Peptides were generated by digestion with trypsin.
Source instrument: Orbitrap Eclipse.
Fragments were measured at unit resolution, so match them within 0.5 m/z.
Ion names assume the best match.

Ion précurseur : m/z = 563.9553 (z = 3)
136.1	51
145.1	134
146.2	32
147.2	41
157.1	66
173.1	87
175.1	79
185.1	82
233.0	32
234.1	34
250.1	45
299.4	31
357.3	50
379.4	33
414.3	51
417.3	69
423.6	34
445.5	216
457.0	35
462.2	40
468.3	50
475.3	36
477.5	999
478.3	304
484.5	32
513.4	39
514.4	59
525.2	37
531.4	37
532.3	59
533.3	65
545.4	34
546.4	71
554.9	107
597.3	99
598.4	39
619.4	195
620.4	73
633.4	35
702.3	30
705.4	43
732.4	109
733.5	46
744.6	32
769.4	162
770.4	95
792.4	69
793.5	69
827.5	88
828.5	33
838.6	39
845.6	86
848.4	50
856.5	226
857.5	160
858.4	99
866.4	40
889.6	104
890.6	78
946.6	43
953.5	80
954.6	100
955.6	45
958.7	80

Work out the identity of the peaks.
y2(2+) 145.1, y1 175.1, y3 417.3, y4 532.3, b5-H2O 597.3, y5 619.4, y5+i 620.4, y6 732.4, y6+i 733.5, b6 744.6, b7-H2O or y7-H2O 827.5, y7 or b7 845.6, y8 946.6, b8 958.7

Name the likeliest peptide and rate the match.
RTQQTETLLSDQNR, probability 99%

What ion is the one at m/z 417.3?
m/z 417.3, ion y3, the last 3 residues (QNR), charge 1+.

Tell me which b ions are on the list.
b6 and b8.

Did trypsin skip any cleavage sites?
1, located after R1.

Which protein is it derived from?
Nucleoporin Nup54 alpha-helical domain-containing protein (TGME49_248500, A0A125YJ23), residues 84 to 97.